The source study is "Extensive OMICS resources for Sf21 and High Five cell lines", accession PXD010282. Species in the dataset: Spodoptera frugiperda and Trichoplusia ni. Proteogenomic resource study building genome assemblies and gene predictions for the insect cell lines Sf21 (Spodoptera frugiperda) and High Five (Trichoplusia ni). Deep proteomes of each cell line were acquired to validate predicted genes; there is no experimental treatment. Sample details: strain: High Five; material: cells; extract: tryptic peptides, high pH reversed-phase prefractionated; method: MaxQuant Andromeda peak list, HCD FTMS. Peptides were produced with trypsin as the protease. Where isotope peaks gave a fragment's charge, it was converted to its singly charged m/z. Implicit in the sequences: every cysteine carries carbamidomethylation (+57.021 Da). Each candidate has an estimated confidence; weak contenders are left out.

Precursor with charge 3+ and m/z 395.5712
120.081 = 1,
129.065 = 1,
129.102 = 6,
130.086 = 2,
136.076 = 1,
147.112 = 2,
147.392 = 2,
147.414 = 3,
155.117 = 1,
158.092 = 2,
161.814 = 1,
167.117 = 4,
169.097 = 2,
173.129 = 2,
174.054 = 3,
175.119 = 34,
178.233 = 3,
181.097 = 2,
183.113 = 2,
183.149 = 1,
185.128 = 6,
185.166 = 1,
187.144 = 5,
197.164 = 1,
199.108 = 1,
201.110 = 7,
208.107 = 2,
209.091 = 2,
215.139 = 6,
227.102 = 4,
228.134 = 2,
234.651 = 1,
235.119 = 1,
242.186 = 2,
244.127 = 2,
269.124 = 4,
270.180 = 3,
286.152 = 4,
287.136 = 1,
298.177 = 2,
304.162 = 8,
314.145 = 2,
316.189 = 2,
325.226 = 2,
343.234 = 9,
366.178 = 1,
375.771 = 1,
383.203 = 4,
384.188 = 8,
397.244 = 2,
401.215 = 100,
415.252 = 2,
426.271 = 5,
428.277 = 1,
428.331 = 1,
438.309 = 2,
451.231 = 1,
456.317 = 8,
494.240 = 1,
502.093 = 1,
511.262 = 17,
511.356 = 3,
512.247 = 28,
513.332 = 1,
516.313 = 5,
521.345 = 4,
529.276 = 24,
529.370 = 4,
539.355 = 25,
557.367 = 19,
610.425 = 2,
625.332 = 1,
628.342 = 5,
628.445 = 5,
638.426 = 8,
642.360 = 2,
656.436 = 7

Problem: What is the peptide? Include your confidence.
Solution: {"KLTLTVQPER": "99%"}

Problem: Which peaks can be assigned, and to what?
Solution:
  158.092 y(1)-NH3
  175.119 y(1)
  187.144 internal LT-CO
  199.108 internal PE-CO
  201.110 y(3)(2+)
  209.091 internal PE-H2O
  215.139 internal LT
  227.102 internal PE
  228.134 internal VQ
  242.186 b(2)
  270.180 b(5)-H2O(2+)
  286.152 y(2)-H2O
  287.136 y(2)-NH3
  298.177 internal TLT-H2O
  304.162 y(2)
  316.189 internal TLT
  325.226 b(3)-H2O
  343.234 b(3)
  383.203 y(3)-H2O
  384.188 y(3)-NH3
  401.215 y(3)
  415.252 internal TLTV
  438.309 b(4)-H2O
  456.317 b(4)
  511.262 y(4)-H2O
  512.247 y(4)-NH3
  529.276 y(4)
  529.370 a(5)
  539.355 b(5)-H2O
  557.367 b(5)
  628.342 y(5)
  638.426 b(6)-H2O
  656.436 b(6)